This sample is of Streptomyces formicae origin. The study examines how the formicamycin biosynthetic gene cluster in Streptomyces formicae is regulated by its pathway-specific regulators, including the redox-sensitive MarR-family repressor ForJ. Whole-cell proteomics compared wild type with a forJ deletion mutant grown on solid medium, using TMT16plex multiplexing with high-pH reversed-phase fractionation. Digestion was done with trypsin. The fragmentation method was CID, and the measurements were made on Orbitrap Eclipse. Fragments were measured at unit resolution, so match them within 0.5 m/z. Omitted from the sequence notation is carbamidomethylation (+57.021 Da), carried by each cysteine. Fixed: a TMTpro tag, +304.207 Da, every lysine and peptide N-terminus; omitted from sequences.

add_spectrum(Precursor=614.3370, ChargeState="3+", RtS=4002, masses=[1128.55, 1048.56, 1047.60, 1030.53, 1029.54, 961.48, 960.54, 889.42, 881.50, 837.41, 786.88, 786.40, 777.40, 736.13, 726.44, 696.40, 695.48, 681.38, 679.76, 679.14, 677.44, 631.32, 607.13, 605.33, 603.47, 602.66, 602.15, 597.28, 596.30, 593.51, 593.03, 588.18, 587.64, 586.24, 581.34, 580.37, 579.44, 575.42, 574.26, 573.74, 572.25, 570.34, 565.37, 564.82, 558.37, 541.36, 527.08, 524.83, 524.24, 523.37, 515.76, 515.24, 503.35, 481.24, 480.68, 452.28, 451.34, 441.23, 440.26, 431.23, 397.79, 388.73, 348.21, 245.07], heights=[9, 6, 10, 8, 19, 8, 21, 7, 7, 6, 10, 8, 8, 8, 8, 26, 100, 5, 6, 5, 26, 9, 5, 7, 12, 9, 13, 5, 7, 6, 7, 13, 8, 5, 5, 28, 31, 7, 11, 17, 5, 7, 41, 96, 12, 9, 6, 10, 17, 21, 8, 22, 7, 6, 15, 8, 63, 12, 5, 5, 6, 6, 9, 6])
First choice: M(ox)ENHGRTMLK (very likely) / MENHGRTM(ox)LK (long shot)
Mods: oxidation on M1
Molecular formula: C65[13C]14H135N19[15N]4O22S2
Theoretical neutral mass: 1839.9945 Da
Error: -2.9 ppm
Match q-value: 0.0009
From protein: AIM24 family protein (J4032_06385, A0ABY3WN10)
Location: 17-26
Protein's organism: Streptomyces formicae
Neutral mass: 1839.989 Da
Order not fixed by the main ion series: M1-G5, T7-L9
Peak labels for the leading candidate:
y3^2+ or b3^2+: 348.21
y1: 451.34
b6^2+: 523.37
b7^2+ or y7^2+: 573.74
b3-H2O or y3-H2O: 677.44
b5: 889.42